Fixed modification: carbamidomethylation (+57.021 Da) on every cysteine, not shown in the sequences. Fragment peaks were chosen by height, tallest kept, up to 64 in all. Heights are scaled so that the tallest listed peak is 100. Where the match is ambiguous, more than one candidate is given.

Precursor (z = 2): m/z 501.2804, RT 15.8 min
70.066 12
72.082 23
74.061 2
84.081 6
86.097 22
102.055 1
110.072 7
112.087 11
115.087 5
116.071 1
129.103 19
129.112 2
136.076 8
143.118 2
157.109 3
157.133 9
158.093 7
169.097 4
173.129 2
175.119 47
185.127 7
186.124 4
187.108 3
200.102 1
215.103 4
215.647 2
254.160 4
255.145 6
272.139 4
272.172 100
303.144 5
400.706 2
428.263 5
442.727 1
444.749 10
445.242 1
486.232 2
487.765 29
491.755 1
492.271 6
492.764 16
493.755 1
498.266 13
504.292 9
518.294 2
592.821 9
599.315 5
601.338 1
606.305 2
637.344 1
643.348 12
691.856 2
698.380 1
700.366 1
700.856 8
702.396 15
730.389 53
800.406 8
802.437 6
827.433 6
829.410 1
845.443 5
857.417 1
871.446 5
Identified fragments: {"175.119": "y1", "272.172": "y2", "498.266": "y4", "185.127": "b2", "504.292": "b4", "601.338": "b5", "730.389": "b6", "827.433": "b7", "157.109": "y1-18", "158.093": "y1-17", "254.160": "y2-18", "255.145": "y2-17", "637.344": "y5-17", "800.406": "y6-17", "400.706": "y6-17^2", "871.446": "y7-17", "157.133": "a2", "702.396": "a6", "492.271": "prec-18^2", "492.764": "prec-17^2", "70.066": "imm. P", "86.097": "imm. L/I", "102.055": "imm. E", "112.087": "imm. R-17", "129.112": "imm. R", "136.076": "imm. Y"}
Ranked matches:
1. LAYRPEPR | 0.99
Chemical formula: C45H72N14O12
Calculated monoisotopic mass: 1000.5454 Da
Precursor error: +0.8 ppm
Backbone bonds with an ion: 5 of 7
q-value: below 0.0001
Protein match: Restriction endonuclease type IV Mrr domain-containing protein (FRAAL3325, Q0RKI9)
Protein positions: 173-180
Observed mass: 1000.546 Da
Order not shown by the fragments: L1-A2, Y3-R4
Another precursor seems to contribute: DRVDTLER, charge 2, m/z 502.26; its peaks: b4 486.232, y4 518.294, b6 700.366, b7 829.410

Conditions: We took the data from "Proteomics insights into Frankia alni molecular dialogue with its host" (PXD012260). The sample was obtained from Frankia alni ACN14a. Conditions of this sample: strain: ACN14a. Proteolytic enzyme: trypsin. Mass spectrometer: Q Exactive.